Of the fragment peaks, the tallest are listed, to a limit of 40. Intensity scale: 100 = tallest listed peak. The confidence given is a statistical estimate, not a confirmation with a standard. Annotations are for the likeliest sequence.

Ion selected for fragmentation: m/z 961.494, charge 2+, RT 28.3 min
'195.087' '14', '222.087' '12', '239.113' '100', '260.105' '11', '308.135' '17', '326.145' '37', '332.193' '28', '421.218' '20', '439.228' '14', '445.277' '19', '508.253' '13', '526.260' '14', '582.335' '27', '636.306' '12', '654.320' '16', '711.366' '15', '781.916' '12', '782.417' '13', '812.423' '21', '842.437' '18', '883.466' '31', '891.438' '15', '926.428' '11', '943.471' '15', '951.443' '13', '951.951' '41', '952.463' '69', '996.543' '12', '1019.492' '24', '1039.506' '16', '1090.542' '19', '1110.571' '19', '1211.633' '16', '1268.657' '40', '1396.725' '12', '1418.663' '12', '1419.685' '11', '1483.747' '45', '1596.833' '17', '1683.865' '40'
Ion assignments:
332.193  y3
445.277  y4
582.335  y5
711.366  y6
812.423  y7
883.466  y8
996.543  y9
1211.633  y11
1268.657  y12
1396.725  y13
1483.747  y14
1596.833  y15
1683.865  y16
842.437  y16++
239.113  b2
326.145  b3
439.228  b4
526.260  b5
654.320  b6
926.428  b9
1039.506  b10
308.135  b3-H2O
421.218  b4-H2O
508.253  b5-H2O
636.306  b6-H2O
Best hit: THSLSQGTNIATEHLGQK (0.99)
Mods: none | Elemental formula: C80H132N26O29 | Theoretical neutral mass: 1920.9654 Da | Matched intensity: 67%

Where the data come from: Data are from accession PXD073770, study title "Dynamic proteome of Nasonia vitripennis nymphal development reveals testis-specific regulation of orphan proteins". This one is from Nasonia vitripennis. For digestion, trypsin was used. Run on Q Exactive HF.